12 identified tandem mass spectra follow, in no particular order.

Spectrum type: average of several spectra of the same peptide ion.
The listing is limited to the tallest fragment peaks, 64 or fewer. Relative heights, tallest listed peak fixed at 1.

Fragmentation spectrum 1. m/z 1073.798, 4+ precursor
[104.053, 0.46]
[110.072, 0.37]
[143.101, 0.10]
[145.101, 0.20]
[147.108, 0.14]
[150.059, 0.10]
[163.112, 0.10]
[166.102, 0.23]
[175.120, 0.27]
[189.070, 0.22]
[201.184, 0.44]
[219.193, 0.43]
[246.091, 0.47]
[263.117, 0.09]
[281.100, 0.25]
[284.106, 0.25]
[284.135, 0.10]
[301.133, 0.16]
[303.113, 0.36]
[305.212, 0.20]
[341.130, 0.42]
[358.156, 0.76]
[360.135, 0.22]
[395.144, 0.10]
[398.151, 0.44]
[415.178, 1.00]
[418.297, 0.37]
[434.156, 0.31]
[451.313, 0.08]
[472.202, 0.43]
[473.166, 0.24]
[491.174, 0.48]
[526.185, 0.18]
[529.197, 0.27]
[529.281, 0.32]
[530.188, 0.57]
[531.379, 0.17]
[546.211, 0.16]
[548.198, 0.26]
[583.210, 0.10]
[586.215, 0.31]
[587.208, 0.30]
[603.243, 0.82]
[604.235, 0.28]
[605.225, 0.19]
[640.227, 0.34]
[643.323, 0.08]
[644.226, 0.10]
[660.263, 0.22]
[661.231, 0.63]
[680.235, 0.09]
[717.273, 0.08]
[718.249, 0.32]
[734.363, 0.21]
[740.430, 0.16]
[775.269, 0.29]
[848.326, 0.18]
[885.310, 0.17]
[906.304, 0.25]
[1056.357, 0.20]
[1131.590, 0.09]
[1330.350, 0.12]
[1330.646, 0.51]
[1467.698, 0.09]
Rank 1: [+304.2054]-LLSGQK[+304.2054]EDAELDAETASMLVDHGNQQIFNPQER [strong, 90%]
Explained intensity: 23%
Organism: Escherichia coli
Interpreted peaks: 104.053 is immonium M, 110.072 is immonium H, 175.120 is y1, 305.212 is tag ion, 358.156 is internal ELD, 418.297 is b1, 529.281 is y4, 531.379 is b2, 643.323 is y5, 734.363 is y12^2, 740.430 is b8^2, 1131.590 is b16-18^2, 1330.350 is b31^3, 1330.646 is y11, 1467.698 is y12

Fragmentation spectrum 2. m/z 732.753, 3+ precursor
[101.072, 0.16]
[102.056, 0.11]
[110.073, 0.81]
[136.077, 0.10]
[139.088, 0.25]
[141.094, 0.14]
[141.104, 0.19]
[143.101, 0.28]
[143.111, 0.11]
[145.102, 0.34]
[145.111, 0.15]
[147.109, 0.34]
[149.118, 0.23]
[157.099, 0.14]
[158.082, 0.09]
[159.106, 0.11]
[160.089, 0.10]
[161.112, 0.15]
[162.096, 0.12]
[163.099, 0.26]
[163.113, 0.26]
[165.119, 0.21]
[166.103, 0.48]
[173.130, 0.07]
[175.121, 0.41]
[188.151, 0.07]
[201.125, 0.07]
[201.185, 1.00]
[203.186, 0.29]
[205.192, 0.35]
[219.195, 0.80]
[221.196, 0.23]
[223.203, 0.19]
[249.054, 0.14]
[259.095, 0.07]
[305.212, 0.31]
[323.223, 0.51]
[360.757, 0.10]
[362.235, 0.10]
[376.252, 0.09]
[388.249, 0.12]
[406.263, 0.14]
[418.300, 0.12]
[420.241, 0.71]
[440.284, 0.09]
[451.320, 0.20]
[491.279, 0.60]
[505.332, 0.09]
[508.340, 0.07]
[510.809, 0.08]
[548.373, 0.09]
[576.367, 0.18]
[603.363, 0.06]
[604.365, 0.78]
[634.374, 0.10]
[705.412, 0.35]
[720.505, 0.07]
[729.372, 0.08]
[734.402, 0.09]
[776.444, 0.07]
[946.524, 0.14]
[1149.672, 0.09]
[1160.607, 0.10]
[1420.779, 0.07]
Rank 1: [+304.2054]-TVEAASALEQGDLK[+304.2054]R [strong, 90%]
Explained intensity: 14%
Organism: Escherichia coli
Interpreted peaks: 101.072 is immonium Q, 102.056 is immonium E, 175.121 is y1, 305.212 is tag ion, 360.757 is y3^2, 406.263 is b1, 505.332 is b2, 510.809 is y6^2, 634.374 is b3, 705.412 is b4, 720.505 is y3, 776.444 is b5, 1149.672 is y7

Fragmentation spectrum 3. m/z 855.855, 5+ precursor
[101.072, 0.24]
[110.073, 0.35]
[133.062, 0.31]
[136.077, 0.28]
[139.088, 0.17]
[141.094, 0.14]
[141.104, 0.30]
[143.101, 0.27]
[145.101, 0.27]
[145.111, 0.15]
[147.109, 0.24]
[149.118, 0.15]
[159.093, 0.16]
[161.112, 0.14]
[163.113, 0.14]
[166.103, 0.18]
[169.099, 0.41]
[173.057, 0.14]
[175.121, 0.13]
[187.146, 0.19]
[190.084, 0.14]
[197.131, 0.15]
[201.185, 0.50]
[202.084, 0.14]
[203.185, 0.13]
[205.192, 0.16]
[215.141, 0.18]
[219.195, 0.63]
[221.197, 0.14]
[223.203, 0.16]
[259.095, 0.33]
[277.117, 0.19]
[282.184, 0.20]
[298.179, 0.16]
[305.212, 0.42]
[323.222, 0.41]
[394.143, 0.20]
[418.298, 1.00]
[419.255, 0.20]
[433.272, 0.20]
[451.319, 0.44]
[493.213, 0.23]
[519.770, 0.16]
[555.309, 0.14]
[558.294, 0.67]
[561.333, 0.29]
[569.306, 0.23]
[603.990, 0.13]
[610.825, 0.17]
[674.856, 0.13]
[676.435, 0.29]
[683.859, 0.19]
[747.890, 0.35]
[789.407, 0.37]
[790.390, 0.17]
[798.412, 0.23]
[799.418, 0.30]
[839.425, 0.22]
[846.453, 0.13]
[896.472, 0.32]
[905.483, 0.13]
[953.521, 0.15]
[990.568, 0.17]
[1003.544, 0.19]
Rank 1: [+304.2054]-QQPGHEGVTQQTLTLTFNSSGVLTNIDNK[+304.2054]PALSGN [strong, 90%]
Explained intensity: 37%
Organism: Escherichia coli
Interpreted peaks: 101.072 is immonium Q, 110.073 is immonium H, 133.062 is y1, 173.057 is y2-17, 190.084 is y2, 277.117 is y3, 282.184 is internal PAL, 305.212 is tag ion, 433.272 is b1, 519.770 is b7^2, 558.294 is y6, 561.333 is b2, 569.306 is b8^2, 610.825 is b9-18^2, 674.856 is b10-18^2, 683.859 is b10^2, 747.890 is b11^2, 789.407 is b12-18^2, 798.412 is b12^2, 846.453 is b13-17^2, 896.472 is b14-18^2, 905.483 is b14^2, 953.521 is b15-17^2, 1003.544 is b16-18^2

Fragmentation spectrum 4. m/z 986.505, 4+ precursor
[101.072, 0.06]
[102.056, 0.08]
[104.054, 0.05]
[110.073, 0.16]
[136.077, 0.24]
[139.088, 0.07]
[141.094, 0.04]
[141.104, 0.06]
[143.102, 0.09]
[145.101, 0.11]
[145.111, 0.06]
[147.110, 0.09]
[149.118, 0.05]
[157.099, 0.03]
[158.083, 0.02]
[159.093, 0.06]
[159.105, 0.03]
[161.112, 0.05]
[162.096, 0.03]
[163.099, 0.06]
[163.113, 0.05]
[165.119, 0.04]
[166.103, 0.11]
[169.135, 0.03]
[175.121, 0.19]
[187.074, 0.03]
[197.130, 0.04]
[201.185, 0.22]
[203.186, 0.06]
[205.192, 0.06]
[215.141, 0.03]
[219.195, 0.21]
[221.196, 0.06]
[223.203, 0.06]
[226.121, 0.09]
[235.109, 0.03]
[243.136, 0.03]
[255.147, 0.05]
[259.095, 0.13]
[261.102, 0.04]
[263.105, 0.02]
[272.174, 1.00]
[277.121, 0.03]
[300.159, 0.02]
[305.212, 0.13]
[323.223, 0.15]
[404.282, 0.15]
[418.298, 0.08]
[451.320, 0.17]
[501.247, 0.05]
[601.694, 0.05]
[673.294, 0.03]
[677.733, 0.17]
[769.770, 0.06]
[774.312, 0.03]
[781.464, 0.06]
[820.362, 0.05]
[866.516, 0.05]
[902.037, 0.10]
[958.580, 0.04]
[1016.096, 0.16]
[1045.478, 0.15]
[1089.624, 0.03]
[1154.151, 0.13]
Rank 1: [+304.2054]-VK[+304.2054]PIRDEDGLAIDFEIEGEYPQFGN[+0.9840]NDPR [strong, 90%] or [+304.2054]-VK[+304.2054]PIRDEDGLAIDFEIEGEYPQFGNN[+0.9840]DPR [very weak, 5%]
Positional isomers that this scan does not fully resolve.
Explained intensity: 56%
Organism: Escherichia coli
Interpreted peaks for the leading candidate: 101.072 is immonium Q, 102.056 is immonium E, 136.077 is immonium Y, 175.121 is y1, 187.074 is internal EG, 215.141 is internal EI-28, 226.121 is internal PQ, 235.109 is internal DF-28, 243.136 is internal EI, 255.147 is y2-17, 263.105 is internal DF, 272.174 is y2, 277.121 is internal FE, 300.159 is internal AID, 305.212 is tag ion, 404.282 is b1, 501.247 is y4, 601.694 is b11^3, 673.294 is y6, 677.733 is b13^3, 769.770 is b15^3, 781.464 is b8^2, 820.362 is y7, 866.516 is b10^2, 902.037 is b11^2, 958.580 is b12^2, 1016.096 is b13^2, 1045.478 is y9, 1089.624 is b14^2, 1154.151 is b15^2

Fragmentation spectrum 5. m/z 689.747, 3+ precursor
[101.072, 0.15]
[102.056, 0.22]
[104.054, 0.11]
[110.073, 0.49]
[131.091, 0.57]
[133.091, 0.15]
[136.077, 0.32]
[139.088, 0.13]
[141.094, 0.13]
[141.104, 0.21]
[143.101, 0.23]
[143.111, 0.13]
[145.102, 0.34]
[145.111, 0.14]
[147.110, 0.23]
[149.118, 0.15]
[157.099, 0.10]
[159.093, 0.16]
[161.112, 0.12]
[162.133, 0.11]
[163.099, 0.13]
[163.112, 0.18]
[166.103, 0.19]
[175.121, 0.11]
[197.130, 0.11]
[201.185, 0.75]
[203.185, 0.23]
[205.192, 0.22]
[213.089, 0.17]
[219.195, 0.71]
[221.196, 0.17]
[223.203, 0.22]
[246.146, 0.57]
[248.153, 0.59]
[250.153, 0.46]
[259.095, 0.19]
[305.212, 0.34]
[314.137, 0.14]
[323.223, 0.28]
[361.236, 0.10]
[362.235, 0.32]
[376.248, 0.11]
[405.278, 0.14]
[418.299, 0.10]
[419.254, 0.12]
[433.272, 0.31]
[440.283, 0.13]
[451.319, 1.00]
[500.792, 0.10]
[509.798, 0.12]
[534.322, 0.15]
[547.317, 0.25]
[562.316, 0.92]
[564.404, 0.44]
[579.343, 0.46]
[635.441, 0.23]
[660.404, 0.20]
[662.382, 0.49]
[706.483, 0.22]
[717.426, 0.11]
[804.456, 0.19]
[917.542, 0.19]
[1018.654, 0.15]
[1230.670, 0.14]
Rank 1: [+304.2054]-NQIGSLTETLAAIK[+304.2054] [very strong, 99%]
Explained intensity: 23%
Organism: Escherichia coli
Interpreted peaks: 101.072 is immonium Q, 102.056 is immonium E, 305.212 is tag ion, 419.254 is b1, 451.319 is y1, 547.317 is b2, 564.404 is y2, 635.441 is y3, 660.404 is b3, 706.483 is y4, 717.426 is b4, 804.456 is b5, 917.542 is b6, 1230.670 is b9-18

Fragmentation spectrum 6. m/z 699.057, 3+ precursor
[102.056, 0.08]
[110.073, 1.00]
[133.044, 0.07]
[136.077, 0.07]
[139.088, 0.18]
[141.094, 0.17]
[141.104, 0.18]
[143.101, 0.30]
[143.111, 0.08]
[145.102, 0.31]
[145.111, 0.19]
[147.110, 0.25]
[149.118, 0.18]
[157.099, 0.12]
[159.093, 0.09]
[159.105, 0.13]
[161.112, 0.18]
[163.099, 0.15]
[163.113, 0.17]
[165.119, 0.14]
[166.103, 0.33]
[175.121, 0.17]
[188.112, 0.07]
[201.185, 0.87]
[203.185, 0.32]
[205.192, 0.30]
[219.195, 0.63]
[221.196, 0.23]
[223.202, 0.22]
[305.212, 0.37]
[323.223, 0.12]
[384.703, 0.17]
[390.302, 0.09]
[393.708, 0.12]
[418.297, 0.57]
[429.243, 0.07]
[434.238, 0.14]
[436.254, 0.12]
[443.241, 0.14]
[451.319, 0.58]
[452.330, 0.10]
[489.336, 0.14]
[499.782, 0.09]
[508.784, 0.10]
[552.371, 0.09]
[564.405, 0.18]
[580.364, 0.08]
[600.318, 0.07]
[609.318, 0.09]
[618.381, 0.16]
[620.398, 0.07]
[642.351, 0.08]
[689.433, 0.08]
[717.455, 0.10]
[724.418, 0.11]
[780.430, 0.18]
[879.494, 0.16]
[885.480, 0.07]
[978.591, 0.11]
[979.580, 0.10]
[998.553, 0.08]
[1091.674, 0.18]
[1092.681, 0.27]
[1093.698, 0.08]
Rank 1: [+304.2054]-LTTC[+57.0215]VHSNWQLK[+304.2054] [very strong, 99%]
Explained intensity: 31%
Organism: Escherichia coli
Interpreted peaks: 110.073 is immonium H, 133.044 is immonium C(cam), 159.093 is immonium W, 305.212 is tag ion, 390.302 is a1, 418.297 is b1, 451.319 is y1, 452.330 is y1 iso1, 499.782 is b6-18^2, 508.784 is b6^2, 564.405 is y2, 600.318 is b8-18^2, 609.318 is b8^2, 620.398 is b3, 780.430 is b4, 879.494 is b5, 998.553 is b6-18

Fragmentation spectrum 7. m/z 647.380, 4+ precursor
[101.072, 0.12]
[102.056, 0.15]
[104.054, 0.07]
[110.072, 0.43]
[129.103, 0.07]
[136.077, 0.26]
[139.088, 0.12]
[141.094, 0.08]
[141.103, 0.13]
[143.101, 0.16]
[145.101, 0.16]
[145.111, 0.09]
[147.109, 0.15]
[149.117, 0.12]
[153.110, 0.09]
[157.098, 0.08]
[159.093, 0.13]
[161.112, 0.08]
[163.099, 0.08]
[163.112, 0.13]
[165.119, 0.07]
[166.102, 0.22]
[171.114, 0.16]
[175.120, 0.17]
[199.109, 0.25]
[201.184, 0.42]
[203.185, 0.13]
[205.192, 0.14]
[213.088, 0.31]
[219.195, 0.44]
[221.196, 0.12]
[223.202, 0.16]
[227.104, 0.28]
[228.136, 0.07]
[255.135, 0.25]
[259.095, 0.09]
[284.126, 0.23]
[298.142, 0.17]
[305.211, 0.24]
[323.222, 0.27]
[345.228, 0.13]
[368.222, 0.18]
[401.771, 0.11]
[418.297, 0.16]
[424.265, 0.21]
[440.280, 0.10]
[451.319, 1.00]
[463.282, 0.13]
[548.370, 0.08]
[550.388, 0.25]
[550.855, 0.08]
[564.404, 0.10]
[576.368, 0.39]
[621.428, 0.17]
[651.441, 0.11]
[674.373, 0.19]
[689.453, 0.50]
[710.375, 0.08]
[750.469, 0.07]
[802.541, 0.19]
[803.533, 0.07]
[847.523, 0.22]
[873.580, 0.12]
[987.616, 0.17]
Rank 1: [+304.2054]-TGILLANLGTPDAPTPEAVK[+304.2054] [very strong, 99%]
Explained intensity: 37%
Organism: Escherichia coli
Interpreted peaks: 102.056 is immonium E, 284.126 is internal PDA, 298.142 is internal PEA, 305.211 is tag ion, 424.265 is y5^2, 451.319 is y1, 463.282 is b2, 548.370 is a3, 550.388 is y2, 576.368 is b3, 621.428 is y3, 689.453 is b4, 750.469 is y4, 802.541 is b5, 803.533 is b5 iso1, 847.523 is y5, 873.580 is b6, 987.616 is b7

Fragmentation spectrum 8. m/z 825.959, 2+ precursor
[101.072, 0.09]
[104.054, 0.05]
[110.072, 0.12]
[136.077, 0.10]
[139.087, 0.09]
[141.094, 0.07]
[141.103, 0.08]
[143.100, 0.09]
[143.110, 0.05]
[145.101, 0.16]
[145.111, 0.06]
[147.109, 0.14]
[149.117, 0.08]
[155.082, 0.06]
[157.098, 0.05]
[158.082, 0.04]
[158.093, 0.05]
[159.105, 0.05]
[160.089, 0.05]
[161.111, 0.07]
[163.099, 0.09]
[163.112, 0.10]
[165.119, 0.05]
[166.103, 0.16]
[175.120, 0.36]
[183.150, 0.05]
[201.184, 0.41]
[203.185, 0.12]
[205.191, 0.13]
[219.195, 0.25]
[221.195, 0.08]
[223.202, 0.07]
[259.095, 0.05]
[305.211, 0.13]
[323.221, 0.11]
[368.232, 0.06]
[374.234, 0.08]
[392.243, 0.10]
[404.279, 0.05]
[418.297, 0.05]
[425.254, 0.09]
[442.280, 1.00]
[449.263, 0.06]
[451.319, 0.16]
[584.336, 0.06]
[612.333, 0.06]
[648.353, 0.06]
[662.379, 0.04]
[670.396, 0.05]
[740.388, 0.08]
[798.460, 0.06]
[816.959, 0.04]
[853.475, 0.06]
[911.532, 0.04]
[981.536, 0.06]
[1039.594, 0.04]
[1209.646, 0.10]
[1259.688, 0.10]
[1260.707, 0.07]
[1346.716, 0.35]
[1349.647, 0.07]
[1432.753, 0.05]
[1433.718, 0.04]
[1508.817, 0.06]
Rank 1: [+304.2054]-SGYQLQLDGPLR [very strong, 99%]
Explained intensity: 48%
Organism: Escherichia coli
Interpreted peaks: 101.072 is immonium Q, 136.077 is immonium Y, 155.082 is internal GP, 158.093 is y1-17, 175.120 is y1, 305.211 is tag ion, 368.232 is y3-17, 392.243 is b1, 425.254 is y4-17, 442.280 is y4, 449.263 is b2, 584.336 is a3, 612.333 is b3, 670.396 is y6, 740.388 is b4, 798.460 is y7, 816.959 is prec-18^2, 853.475 is b5, 911.532 is y8, 981.536 is b6, 1039.594 is y9, 1209.646 is b8, 1259.688 is y11, 1260.707 is y11 iso1, 1346.716 is b10-17

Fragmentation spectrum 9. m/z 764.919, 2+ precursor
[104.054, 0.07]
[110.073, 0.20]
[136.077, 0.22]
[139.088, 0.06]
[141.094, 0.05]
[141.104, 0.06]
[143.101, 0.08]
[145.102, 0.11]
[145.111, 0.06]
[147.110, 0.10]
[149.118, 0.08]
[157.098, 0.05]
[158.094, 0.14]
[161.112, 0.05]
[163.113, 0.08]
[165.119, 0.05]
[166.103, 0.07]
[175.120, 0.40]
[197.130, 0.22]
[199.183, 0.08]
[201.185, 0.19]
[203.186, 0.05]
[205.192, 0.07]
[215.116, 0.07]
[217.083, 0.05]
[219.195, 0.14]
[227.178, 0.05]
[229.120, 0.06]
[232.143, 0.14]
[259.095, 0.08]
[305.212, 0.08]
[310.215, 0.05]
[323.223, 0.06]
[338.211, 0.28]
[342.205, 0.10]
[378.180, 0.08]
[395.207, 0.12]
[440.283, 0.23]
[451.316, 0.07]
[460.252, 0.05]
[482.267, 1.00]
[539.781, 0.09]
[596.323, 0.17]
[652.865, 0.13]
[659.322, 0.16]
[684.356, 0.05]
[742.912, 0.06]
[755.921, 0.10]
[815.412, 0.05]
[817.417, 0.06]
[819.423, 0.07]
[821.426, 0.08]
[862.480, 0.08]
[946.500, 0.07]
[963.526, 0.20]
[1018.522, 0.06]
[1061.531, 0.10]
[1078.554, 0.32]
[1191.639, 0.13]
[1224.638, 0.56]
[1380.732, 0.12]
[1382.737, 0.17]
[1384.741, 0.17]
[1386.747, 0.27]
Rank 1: [+304.2054]-Q[-17.0265]ILLDTYYGR [strong, 90%]
Explained intensity: 18%
Organism: Escherichia coli
Interpreted peaks: 136.077 is immonium Y, 158.094 is y1-17, 175.120 is y1, 215.116 is y2-17, 232.143 is y2, 305.212 is tag ion, 378.180 is y3-17, 395.207 is y3, 659.322 is y5, 755.921 is prec-18^2

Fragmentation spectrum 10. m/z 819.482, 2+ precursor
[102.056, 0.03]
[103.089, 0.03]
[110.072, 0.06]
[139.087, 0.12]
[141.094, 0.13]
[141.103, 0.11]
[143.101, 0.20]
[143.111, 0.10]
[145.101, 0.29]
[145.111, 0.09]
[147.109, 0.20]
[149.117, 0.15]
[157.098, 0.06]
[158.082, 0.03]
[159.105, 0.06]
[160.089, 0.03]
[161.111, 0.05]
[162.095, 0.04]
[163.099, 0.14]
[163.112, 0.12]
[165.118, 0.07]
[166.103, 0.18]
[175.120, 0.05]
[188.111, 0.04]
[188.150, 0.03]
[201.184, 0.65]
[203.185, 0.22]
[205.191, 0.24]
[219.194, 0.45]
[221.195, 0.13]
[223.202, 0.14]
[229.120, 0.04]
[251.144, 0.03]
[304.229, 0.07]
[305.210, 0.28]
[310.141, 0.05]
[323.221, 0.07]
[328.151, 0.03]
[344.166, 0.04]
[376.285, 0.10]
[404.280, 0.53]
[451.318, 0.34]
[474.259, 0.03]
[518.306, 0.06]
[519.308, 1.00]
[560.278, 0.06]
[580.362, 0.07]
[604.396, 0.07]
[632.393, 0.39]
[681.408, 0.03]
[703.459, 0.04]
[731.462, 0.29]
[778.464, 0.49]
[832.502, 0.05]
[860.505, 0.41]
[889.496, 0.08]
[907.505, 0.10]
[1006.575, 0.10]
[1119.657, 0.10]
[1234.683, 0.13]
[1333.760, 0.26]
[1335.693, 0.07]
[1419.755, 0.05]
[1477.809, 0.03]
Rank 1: [+304.2054]-VDIVEPTEK[+304.2054] [very strong, 99%]
Explained intensity: 49%
Organism: Escherichia coli
Interpreted peaks: 102.056 is immonium E, 229.120 is internal DI, 305.210 is tag ion, 310.141 is internal EPT-18, 328.151 is internal EPT, 376.285 is a1, 404.280 is b1, 451.318 is y1, 519.308 is b2, 580.362 is y2, 604.396 is a3, 632.393 is b3, 681.408 is y3, 703.459 is a4, 731.462 is b4, 778.464 is y4, 832.502 is a5, 860.505 is b5, 889.496 is y5-18, 907.505 is y5, 1006.575 is y6, 1119.657 is y7, 1234.683 is y8

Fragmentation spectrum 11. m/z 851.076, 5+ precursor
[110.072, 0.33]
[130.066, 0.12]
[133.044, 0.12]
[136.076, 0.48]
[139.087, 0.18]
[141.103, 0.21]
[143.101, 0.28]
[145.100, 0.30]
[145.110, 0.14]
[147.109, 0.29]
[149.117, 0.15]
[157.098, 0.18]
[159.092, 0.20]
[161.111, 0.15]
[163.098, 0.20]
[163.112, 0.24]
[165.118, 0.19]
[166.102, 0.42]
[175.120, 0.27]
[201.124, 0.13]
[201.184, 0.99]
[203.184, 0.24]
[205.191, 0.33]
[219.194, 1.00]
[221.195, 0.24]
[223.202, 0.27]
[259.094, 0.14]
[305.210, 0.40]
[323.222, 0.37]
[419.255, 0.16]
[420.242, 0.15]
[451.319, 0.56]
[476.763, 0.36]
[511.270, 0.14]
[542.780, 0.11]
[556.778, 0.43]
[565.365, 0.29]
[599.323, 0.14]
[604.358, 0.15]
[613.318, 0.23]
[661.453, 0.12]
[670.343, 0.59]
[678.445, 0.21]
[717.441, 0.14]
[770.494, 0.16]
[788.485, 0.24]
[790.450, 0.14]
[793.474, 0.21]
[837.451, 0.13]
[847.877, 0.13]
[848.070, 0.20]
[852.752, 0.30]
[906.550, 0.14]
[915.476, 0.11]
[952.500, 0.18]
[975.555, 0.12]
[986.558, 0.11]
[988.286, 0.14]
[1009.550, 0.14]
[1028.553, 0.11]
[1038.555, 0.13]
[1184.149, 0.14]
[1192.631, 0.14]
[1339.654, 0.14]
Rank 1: [+304.2054]-RFGATDC[+57.0215]INPNDYDK[+304.2054]PIK[+304.2054]DVLLDINK[+304.2054] [strong, 90%]
Explained intensity: 29%
Organism: Escherichia coli
Interpreted peaks: 133.044 is immonium C(cam), 136.076 is immonium Y, 305.210 is tag ion, 419.255 is b5^2, 451.319 is y1, 476.763 is b6^2, 556.778 is b7^2, 565.365 is y2, 613.318 is b8^2, 670.343 is b9^2, 678.445 is y3, 793.474 is y4, 906.550 is y5, 952.500 is b6, 1339.654 is b9

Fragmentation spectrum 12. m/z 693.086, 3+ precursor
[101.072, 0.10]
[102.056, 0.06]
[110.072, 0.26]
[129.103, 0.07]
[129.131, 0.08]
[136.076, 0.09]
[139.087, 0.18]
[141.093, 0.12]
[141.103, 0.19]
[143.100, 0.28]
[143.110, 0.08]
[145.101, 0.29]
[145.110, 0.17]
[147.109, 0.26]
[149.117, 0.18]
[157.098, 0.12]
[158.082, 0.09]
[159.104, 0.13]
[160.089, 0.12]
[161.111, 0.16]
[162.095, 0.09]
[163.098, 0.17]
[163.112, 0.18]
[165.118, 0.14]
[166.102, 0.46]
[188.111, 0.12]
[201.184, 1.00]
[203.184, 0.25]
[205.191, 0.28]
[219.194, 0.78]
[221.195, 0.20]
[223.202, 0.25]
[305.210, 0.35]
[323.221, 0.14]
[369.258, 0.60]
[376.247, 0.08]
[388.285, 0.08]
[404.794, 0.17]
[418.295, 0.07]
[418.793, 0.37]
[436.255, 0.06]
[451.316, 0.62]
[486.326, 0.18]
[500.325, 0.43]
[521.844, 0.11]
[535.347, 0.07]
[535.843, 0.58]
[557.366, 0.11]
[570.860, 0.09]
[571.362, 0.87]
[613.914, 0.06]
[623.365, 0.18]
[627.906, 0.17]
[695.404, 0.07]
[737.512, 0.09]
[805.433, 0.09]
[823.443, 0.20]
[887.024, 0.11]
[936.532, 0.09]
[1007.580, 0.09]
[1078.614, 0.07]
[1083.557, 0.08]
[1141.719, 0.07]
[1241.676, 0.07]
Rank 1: [+304.2054]-K[+304.2054]VYAAIEAGDK[+304.2054] [very strong, 99%]
Explained intensity: 38%
Organism: Escherichia coli
Interpreted peaks: 102.056 is immonium E, 136.076 is immonium Y, 305.210 is tag ion, 369.258 is b1^2, 418.793 is b2^2, 451.316 is y1, 500.325 is b3^2, 535.843 is b4^2, 571.362 is b5^2, 623.365 is y3, 627.906 is b6^2, 737.512 is b1, 805.433 is y5-18, 823.443 is y5, 936.532 is y6, 1007.580 is y7, 1078.614 is y8, 1141.719 is b5, 1241.676 is y9

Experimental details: The sample was taken from Escherichia coli. Fragmented using HCD.